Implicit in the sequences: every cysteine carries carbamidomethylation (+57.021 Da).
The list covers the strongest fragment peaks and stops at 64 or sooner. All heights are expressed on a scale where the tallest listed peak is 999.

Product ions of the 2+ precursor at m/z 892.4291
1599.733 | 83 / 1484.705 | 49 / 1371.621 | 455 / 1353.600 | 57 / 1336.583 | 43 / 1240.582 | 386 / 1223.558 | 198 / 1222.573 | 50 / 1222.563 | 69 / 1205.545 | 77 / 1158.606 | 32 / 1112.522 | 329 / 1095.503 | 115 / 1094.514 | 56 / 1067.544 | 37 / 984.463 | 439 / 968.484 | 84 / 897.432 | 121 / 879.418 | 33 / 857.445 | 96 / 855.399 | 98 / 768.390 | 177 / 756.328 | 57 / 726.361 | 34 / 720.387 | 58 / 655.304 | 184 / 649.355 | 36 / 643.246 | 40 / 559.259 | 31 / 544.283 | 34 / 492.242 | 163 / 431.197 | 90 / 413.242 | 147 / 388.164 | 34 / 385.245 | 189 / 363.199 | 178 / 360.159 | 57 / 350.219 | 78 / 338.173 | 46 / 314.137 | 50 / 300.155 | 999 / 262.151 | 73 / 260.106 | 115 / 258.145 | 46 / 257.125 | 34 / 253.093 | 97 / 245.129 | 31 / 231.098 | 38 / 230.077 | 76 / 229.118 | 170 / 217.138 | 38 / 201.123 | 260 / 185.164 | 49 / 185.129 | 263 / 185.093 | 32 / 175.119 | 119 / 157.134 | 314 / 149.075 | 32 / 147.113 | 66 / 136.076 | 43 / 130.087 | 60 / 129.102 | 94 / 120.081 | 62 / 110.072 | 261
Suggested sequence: AIDIMQQSELYETSR
Match confidence: 99%
Mods: none
Chemical formula: C75H122N20O28S
Precursor mass error: -1.2 ppm
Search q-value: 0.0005
Order not fixed by the main ion series: A1-I2
Identified fragments: 175.119 y1, 262.151 y2, 363.199 y3, 492.242 y4, 655.304 y5, 768.390 y6, 897.432 y7, 984.463 y8, 1112.522 y9, 1240.582 y10, 1371.621 y11, 1484.705 y12, 1599.733 y13, 185.129 b2, 300.155 b3, 413.242 b4, 544.283 b5, 879.418 y7-H2O, 1094.514 y9-H2O, 1095.503 y9-NH3, 1222.573 y10-H2O, 1223.558 y10-NH3, 1353.600 y11-H2O, 157.134 a2, 385.245 a4, 201.123 int ID-CO, 229.118 int ID, 231.098 int ET, 257.125 int QQ, 260.106 int MQ, 360.159 int DIM, 388.164 int MQQ, 136.076 imm. Y

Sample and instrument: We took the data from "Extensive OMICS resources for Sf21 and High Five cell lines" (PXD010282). The study's record names Spodoptera frugiperda and Trichoplusia ni. Proteolytic enzyme: trypsin. Multiply charged fragments may be listed at their singly charged m/z, since the data were charge-deconvoluted.